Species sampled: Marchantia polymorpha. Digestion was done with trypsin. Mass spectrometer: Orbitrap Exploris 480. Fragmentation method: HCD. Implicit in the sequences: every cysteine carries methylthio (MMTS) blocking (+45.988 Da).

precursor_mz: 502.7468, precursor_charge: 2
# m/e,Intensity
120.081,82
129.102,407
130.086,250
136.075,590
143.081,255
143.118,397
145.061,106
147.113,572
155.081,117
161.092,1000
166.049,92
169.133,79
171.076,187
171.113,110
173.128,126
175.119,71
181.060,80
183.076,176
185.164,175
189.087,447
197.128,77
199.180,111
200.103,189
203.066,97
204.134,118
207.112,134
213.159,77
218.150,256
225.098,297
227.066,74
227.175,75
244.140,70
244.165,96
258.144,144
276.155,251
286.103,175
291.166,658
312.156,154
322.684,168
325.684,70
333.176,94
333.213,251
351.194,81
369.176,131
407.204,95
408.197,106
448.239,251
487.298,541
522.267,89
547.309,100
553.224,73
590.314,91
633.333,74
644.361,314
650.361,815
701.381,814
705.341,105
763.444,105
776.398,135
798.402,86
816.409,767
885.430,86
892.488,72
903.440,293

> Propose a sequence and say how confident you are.
TSDGPVDSVK (secure)

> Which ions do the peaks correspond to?
129.10: y1-H2O
130.09: y1-NH3
147.11: y1
155.08: internal GP
161.09: a2
169.13: internal PV-CO
171.08: b2-H2O
189.09: b2
197.13: internal PV
203.07: internal SD
286.10: b3-H2O
312.16: internal PVD
322.68: y6^2+
333.21: y3
351.19: y7^2+
369.18: internal DGPV
448.24: y4
547.31: y5
644.36: y6
701.38: y7
798.40: y8-H2O
816.41: y8
885.43: y9-H2O
903.44: y9
Probably co-isolated: AQNM[Oxidation]M[Oxidation]EHEDEIYSRPK, 4+, precursor 503.22. Ions: b2 200.10, y2 244.17, y4 487.30, y5 650.36, y6 763.44, y7 892.49